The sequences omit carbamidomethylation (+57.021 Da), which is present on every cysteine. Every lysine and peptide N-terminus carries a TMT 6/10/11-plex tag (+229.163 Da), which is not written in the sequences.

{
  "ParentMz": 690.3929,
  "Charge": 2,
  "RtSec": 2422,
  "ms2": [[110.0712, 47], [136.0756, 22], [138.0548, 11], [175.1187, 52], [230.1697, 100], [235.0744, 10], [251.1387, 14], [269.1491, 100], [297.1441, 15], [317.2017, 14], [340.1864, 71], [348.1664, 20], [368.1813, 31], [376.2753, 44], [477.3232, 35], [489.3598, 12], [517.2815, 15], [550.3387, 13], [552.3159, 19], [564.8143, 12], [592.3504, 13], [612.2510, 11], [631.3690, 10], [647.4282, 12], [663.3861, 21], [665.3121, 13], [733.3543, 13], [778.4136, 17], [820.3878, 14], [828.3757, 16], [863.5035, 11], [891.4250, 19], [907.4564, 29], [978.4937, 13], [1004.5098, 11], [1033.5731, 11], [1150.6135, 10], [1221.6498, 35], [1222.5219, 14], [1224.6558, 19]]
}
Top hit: SAESESALK
Certainty: very high
Also possible: nothing close
Mods: only the fixed ones
Molecular formula: C53[13C]8H104N12[15N]2O21
Precursor mass error: +0.2 ppm
Explained intensity: 27%
Cleavages seen: 6 of 8
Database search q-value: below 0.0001
Protein match: Restin homolog (CLIP-190, Q9VJE5)
Location: 824-832
Taxon: Drosophila melanogaster
Measured neutral mass: 1378.771 Da
Order taken from the database: A2-E3, S4-E5
Interpreted peaks:
ion	m/z
y1	376.2753
y2	489.3598
y4	647.4282
y6	863.5035
b1	317.2017
b3	517.2815
b5	733.3543
b6	820.3878
b7	891.4250
b8	1004.5098
whole tag	230.1697

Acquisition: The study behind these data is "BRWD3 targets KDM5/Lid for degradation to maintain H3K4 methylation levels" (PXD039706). Biological source: Drosophila melanogaster. The study asks how the Cul4-DDB1 substrate receptor BRWD3 controls H3K4 methylation in Drosophila. Anti-HA immunoprecipitates from embryos expressing BRWD3-HA and from Oregon-R control embryos (three biological replicates each) were TMT-labelled, pooled and analysed together to find BRWD3 interactors. Sample conditions: material: embryos; time: 18-24 h after egg laying; extract: anti-HA immunoprecipitation; mixed conditions: BRWD3-HA IP and Oregon-R control IP, 3 replicates each. The digesting enzyme was trypsin. Data were collected with HCD fragmentation on Orbitrap Fusion.